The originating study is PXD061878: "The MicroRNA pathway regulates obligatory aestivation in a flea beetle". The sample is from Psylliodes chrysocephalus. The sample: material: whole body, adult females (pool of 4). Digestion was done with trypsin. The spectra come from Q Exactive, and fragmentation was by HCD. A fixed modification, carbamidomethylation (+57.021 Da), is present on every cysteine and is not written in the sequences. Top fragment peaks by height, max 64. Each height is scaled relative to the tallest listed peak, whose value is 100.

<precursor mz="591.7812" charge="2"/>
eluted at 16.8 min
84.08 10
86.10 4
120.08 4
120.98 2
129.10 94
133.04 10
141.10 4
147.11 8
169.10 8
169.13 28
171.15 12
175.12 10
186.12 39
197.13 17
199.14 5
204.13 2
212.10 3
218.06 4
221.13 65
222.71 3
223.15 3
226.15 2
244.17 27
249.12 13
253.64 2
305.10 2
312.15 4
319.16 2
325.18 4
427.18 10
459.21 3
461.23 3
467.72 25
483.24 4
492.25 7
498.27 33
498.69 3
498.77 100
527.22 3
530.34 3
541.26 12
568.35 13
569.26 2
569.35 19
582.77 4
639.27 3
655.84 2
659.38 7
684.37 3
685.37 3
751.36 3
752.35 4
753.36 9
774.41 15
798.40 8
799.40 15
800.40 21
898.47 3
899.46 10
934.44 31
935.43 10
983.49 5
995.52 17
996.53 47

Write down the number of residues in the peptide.
It has 9 residues.

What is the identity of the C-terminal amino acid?
Arginine [R].

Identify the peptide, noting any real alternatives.
1. TFCDENKLR, almost certain

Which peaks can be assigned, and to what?
221.13 (a2), 934.44 (y7), 467.72 (y7(2+)), 774.41 (y6), 249.12 (b2), 541.26 (y8(2+)), 175.12 (y1), 133.04 (imm(C(cam))), 84.08 (imm(K-NH3)), 659.38 (y5), 86.10 (imm(L/I)), 120.08 (imm(F)), 582.77 (precursor-H2O(2+)), 459.21 (y7-NH3(2+)), 530.34 (y4)

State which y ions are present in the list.
y1, y4, y5, y6, y7 and y8.

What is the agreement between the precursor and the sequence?
Calculated m/z: 591.7822; error: -1.7 ppm.